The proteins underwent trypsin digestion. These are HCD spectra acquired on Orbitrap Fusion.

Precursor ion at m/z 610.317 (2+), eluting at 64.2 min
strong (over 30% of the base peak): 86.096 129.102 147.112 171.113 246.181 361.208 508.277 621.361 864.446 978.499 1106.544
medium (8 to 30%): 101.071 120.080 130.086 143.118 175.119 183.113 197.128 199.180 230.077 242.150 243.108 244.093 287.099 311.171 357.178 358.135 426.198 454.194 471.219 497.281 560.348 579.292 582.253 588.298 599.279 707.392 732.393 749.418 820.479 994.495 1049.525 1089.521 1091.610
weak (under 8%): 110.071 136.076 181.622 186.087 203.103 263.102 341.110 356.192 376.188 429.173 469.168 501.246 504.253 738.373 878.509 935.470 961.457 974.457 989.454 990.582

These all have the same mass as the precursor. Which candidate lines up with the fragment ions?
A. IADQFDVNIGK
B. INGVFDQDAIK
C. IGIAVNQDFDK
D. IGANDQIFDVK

It's D: IGANDQIFDVK. Matches (b and y ions) = 2 for A, 3 for B, 4 for C and 15 for D.

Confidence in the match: almost certain, 99%
Ion assignments: 1106.544 -> y10, 86.096 -> imm(L/I), 171.113 -> b2, 246.181 -> y2, 508.277 -> y4, 621.361 -> y5, 864.446 -> y7, 129.102 -> y1-H2O, 147.112 -> y1, 361.208 -> y3, 1049.525 -> y9, 749.418 -> y6, 358.135 -> internal-NDQ, 242.150 -> b3, 471.219 -> b5, 582.253 -> b6-NH3, 732.393 -> y6-NH3, 130.086 -> y1-NH3, 230.077 -> internal-ND, 143.118 -> a2, 599.279 -> b6, 101.071 -> imm(Q), 244.093 -> internal-DQ, 120.080 -> imm(F), 357.178 -> internal-DQI, 1089.521 -> y10-NH3, 454.194 -> b5-NH3, 243.108 -> internal-GAN, 961.457 -> y8-NH3, 186.087 -> internal-AN, 376.188 -> internal-IFD, 356.192 -> b4, 263.102 -> internal-FD, 974.457 -> b9, 429.173 -> internal-ANDQ